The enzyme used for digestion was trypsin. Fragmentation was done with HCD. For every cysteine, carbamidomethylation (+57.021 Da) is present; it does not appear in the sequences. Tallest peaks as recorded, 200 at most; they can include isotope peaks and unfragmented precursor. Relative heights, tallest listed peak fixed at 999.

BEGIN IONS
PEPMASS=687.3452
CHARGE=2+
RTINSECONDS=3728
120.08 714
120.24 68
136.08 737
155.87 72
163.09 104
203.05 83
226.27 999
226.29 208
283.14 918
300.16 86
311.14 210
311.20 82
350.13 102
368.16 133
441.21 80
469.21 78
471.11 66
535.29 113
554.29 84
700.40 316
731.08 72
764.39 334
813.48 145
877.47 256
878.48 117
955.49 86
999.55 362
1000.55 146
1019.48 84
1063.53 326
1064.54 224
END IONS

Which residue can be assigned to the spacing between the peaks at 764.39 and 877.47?
The match is leucine or isoleucine (L/I): gap 113.08, residue mass 113.08.

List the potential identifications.
FYGEITQQM(ox)LK
Chance of being right: 99%

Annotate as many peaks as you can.
imm. F (120.08) | imm. Y (136.08) | a2 (283.14) | int. GEI (300.16) | b2 (311.14) | int. YGE (350.13) | b3 (368.16) | y4 (535.29) | y6-CH4SO (700.40) | y6 (764.39) | y7-CH4SO (813.48) | y7 (877.47) | y7 13C (878.48) | y9-CH4SO (999.55) | y9-CH4SO 13C (1000.55) | y9 (1063.53) | y9 13C (1064.54)